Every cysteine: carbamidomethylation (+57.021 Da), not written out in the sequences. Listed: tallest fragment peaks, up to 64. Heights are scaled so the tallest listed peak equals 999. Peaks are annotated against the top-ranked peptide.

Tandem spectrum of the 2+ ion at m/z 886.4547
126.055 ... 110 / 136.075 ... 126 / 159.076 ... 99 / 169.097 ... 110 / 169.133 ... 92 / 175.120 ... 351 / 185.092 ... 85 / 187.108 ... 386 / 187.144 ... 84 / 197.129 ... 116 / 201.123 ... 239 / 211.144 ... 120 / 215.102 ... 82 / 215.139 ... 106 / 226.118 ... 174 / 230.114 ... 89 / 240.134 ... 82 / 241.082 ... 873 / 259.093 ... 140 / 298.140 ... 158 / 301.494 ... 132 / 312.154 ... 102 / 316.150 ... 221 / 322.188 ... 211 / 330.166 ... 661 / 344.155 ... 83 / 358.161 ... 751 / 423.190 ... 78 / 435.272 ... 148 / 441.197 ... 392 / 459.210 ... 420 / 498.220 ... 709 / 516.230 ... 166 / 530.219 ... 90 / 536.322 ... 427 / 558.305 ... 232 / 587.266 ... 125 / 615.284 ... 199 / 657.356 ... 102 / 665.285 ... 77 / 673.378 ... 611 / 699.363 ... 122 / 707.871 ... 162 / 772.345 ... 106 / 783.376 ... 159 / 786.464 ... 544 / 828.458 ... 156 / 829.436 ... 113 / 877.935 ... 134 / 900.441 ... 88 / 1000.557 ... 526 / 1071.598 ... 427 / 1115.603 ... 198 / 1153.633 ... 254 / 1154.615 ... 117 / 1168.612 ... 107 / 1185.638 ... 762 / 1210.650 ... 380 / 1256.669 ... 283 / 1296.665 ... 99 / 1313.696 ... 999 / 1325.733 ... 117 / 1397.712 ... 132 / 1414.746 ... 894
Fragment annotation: 175.120 [y1 +R]; 322.188 [y2 +F]; 435.272 [y3 +L]; 536.322 [y4 +T]; 673.378 [y5 +H]; 786.464 [y6 +L]; 1000.557 [y8 +DV]; 1071.598 [y9 +A]; 1185.638 [y10 +N]; 1256.669 [y11 +A]; 1313.696 [y12 +G]; 657.356 [y12^2]; 1414.746 [y13 +T]; 707.871 [y13^2]; 259.093 [b2 +(ac)-TD]; 358.161 [b3 +V]; 459.210 [b4 +T]; 516.230 [b5 +G]; 587.266 [b6 +A]; 772.345 [b8 +NA]; 1168.612 [y10-NH3]; 1296.665 [y12-NH3]; 1397.712 [y13-NH3]; 699.363 [y13-NH3^2]; 241.082 [b2-H2O]; 441.197 [b4-H2O]; 498.220 [b5-H2O]; 330.166 [a3]; 877.935 [prec-NH3^2]; 159.076 [internal TG]; 187.108 [internal DV-CO]; 187.144 [internal TL-CO]; 197.129 [internal TL-H2O]; 201.123 [internal VT]; 215.102 [internal DV]; 215.139 [internal TL]; 230.114 [internal TGA]; 298.140 [internal DVT-H2O]; 316.150 [internal DVT]; 344.155 [internal TGAN]
Possible sequences:
1. (ac)-TDVTGANADVLHTLFR: 99%
Mods: acetylation on the N-terminus
Elemental formula: C77H122N22O26
Mass error: +2.7 ppm
Share of listed intensity explained: 79%
Backbone bonds with an ion: 13 of 15

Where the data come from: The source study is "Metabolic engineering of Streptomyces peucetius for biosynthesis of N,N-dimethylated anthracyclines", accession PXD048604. The sample is from Streptomyces peucetius subsp. caesius. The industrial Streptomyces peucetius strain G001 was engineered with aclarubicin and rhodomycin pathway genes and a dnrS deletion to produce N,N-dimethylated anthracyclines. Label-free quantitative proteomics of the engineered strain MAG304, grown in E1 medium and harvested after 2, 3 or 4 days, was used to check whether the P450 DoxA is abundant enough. Digestion: trypsin. Acquisition details: instrument Q Exactive HF, fragmentation HCD.